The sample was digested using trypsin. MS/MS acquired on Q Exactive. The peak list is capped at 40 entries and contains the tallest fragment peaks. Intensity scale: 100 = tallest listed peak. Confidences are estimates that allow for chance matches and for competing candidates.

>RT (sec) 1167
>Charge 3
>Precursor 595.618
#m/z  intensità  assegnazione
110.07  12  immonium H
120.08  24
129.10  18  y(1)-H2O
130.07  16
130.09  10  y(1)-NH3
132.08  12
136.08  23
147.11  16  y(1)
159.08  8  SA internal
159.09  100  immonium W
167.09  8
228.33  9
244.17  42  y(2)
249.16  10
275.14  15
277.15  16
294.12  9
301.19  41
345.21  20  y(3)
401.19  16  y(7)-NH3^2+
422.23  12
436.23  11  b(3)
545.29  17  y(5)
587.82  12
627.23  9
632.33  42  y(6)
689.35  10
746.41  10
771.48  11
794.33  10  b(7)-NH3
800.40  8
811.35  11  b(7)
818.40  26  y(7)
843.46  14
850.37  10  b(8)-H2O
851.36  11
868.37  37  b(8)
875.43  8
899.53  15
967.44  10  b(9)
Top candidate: [+57.0215]-QIHC[+57.0215]SAGGVWSAETPK 0.55; QIH[+57.0215]C[+57.0215]SAGGVWSAETPK 0.15
The peaks do not settle the modification site.